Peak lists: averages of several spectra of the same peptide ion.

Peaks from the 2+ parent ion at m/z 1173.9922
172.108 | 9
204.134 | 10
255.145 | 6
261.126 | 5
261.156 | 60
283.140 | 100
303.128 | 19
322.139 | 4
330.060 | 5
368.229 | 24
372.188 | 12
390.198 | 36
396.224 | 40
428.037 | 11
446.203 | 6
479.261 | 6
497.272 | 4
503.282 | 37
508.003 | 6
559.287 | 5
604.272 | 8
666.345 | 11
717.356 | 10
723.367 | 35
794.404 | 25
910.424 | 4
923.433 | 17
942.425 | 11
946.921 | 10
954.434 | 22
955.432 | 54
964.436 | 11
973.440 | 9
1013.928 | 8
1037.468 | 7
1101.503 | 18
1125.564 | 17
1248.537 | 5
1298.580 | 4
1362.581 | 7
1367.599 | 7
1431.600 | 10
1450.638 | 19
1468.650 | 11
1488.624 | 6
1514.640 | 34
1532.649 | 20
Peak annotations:
* 283.140 = int. PGQ
* 261.156 = y3
* 396.224 = int. PGQI
* 503.282 = y5
* 390.198 = y4
* 723.367 = y7
* 794.404 = y8
* 954.434 = y9
* 1532.649 = y14-H3PO4
* 1101.503 = y10
* 372.188 = y4-H2O
* 666.345 = y6
* 964.436 = y18-H3PO4^2+
* 1431.600 = y13-H3PO4
* 717.356 = b7
* 204.134 = y2
* 604.272 = b6
* 1362.581 = y12
* 446.203 = int. YPGQ
* 1248.537 = y11
* 261.126 = int. YP
* 497.272 = int. PGQIT
* 322.139 = b3
* 1298.580 = y12-CH4SO
First choice: SAYPGQITS[+79.9663]NM[+15.9949]FC[+57.0215]AGYLEGGK [more likely than not, 70%]; alternatively SAYPGQIT[+79.9663]SNM[+15.9949]FC[+57.0215]AGYLEGGK [less likely, 25%]
The peaks do not settle the modification site.

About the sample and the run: Organism: Escherichia coli. Acquired with HCD fragmentation.